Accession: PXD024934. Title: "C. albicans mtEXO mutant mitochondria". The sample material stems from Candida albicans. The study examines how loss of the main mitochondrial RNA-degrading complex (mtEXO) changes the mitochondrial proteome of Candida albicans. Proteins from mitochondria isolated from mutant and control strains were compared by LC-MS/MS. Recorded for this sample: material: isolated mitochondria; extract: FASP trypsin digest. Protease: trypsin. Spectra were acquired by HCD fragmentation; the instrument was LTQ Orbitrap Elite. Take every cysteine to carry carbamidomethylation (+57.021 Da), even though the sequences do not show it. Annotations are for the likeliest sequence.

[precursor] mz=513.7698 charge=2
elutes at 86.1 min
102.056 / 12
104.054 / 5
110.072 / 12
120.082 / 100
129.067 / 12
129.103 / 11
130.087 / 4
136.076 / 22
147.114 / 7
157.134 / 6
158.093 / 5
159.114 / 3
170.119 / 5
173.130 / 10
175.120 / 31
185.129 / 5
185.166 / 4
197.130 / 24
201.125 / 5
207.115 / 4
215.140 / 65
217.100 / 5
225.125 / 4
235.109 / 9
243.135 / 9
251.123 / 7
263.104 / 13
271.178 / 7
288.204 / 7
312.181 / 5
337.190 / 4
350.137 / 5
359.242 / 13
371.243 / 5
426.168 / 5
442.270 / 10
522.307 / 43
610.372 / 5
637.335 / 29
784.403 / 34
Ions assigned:
* 175.120 = y1 +R
* 288.204 = y2 +I
* 359.242 = y3 +A
* 522.307 = y4 +Y
* 637.335 = y5 +D
* 784.403 = y6 +F
* 243.135 = b2 +EI
* 158.093 = y1-NH3
* 271.178 = y2-NH3
* 225.125 = b2-H2O
* 102.056 = a1
* 215.140 = a2
* 157.134 = int. AI-CO
* 185.129 = int. AI
* 207.115 = int. YA-CO
* 235.109 = int. YA
* 263.104 = int. FD
* 350.137 = int. DYA
* 426.168 = int. FDY
* 120.082 = immonium F
* 136.076 = immonium Y
Suggested sequence: EIFDYAIR
Assignment confidence: firm, 99%
Close rivals: nothing close
Share of listed intensity explained: 75%; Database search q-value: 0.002; Protein: Rho family GTPase (RAC1, A0A1D8PDV5); Neutral mass: 1025.525 Da